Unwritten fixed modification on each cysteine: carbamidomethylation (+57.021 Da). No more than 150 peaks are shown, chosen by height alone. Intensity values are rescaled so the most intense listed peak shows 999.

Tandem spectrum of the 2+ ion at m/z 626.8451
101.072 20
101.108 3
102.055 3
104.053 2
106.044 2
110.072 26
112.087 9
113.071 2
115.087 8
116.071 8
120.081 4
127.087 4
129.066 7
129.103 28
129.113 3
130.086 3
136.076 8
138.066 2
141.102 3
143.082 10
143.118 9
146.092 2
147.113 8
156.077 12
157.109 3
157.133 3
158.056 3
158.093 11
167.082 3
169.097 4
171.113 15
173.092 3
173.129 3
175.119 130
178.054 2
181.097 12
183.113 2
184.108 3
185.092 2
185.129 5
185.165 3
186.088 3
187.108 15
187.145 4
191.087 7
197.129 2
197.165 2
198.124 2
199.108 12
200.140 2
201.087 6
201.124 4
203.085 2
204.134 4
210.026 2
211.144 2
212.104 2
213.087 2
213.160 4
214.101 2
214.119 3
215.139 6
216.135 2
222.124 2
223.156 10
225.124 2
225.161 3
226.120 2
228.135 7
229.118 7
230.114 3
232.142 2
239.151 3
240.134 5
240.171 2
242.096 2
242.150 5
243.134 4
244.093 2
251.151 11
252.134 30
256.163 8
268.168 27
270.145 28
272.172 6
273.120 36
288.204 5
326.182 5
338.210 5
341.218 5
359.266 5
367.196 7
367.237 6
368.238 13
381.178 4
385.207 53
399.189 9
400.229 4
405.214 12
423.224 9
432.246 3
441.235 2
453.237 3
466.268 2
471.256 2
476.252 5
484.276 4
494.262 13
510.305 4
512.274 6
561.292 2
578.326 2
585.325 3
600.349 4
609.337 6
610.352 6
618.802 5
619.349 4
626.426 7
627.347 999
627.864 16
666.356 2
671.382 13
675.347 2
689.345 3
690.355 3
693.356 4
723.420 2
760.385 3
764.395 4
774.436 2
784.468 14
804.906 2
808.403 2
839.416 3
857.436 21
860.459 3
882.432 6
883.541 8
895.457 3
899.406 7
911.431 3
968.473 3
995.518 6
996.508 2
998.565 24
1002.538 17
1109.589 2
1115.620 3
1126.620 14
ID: HLAAVAPFAAER - probable
Explained intensity: 13%
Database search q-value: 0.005
From protein: 3-dehydroshikimate dehydratase (asbF, A0ABY3Z6R1)
Residues: 112-123
Protein's organism: Streptomyces rimosus
Identified fragments: 175.12 (y1+) | 268.17 (int VAP) | 110.07 (imm H) | 1002.54 (y10+) | 158.09 (y1-NH3+) | 251.15 (b2+) | 223.16 (a2+) | 112.09 (imm R-NH3) | 242.15 (int AAV) | 120.08 (imm F) | 102.06 (imm E) | 129.11 (imm R) | 690.36 (y6+) | 157.11 (y1-H2O+) | 1115.62 (y11+) | 860.46 (y8+)

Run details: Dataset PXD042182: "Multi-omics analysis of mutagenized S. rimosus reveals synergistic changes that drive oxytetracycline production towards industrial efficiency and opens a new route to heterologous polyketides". The sample was obtained from Streptomyces rimosus subsp. rimosus. Sample details: material: cells. Digestion was done with trypsin. Which instrument? Q Exactive HF. These are deconvoluted peaks, so an ion of higher charge, the precursor included, can appear at its 1+ m/z.